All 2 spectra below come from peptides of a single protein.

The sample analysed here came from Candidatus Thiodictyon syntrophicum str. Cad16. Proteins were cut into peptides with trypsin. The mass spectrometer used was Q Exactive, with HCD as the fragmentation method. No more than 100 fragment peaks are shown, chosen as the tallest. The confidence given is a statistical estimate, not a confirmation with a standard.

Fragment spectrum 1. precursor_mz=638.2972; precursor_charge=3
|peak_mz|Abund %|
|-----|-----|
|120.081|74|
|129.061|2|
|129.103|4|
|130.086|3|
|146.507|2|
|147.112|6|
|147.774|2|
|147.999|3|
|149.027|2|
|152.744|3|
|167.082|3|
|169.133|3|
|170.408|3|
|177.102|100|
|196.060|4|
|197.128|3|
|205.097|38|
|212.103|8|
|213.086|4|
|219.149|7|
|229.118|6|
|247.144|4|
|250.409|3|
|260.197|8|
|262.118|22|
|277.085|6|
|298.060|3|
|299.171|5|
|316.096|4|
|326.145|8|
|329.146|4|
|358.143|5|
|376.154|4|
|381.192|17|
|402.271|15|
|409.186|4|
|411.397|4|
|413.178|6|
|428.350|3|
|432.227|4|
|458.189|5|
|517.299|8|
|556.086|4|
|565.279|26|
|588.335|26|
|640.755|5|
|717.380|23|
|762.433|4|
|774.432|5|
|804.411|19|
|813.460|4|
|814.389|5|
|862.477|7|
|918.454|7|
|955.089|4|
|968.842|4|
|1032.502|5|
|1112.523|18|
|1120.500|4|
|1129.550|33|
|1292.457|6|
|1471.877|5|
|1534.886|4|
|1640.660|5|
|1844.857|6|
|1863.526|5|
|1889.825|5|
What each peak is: {"a2": 177.10, "imm(F)": 120.08, "b2": 205.10, "y11": 1129.55, "y11 2+": 565.28, "y6": 588.34, "y7": 717.38, "b3": 262.12, "y8": 804.41, "y11-NH3": 1112.52, "a4": 381.19, "y4": 402.27, "y5": 517.30, "y2": 260.20, "internal PN": 212.10, "internal PNN": 326.15, "internal FV-CO": 219.15, "y9": 918.45, "internal PNNS": 413.18, "internal VE": 229.12, "y1": 147.11, "internal EM(+15.99)": 277.09, "y10": 1032.50, "internal VEM(+15.99)-H2O": 358.14, "internal ADAA": 329.15, "internal VEM(+15.99)": 376.15, "internal FV": 247.14, "b4": 409.19, "y1-H2O": 129.10, "y1-NH3": 130.09}
Shortlist:
- GFGFVEM(+15.99)PNNSEADAAIK [confident, 99%]

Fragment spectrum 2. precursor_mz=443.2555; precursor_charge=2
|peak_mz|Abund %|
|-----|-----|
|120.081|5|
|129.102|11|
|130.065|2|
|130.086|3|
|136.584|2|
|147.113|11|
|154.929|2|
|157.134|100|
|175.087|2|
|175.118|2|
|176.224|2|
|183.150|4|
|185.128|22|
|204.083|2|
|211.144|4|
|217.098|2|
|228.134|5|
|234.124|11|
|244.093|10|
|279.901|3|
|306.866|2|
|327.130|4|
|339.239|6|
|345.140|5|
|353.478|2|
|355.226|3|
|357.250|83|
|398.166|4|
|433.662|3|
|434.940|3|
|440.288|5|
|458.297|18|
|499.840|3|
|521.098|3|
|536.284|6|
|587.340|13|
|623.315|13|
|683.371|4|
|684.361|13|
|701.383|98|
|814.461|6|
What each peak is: {"a2": 157.13, "y6": 701.38, "y3": 357.25, "b2": 185.13, "y4": 458.30, "y6-NH3": 684.36, "y5": 587.34, "y1": 147.11, "y1-H2O": 129.10, "internal NE": 244.09, "y3-H2O": 339.24, "y7": 814.46, "internal NET": 345.14, "y4-H2O": 440.29, "internal LN": 228.13, "internal PL-CO": 183.15, "internal NET-H2O": 327.13, "y6-H2O": 683.37, "internal PL": 211.14, "y1-NH3": 130.09}
Shortlist:
- ALNETPLK [confident, 99%]

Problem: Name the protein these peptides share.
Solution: RNA-binding protein (THSYN_07605, A0A2K8U601).

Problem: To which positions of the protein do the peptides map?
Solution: GFGFVEMPNNSEADAAIK (43-60), ALNETPLK (61-68).

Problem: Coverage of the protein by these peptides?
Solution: 26 of 90 residues (29%).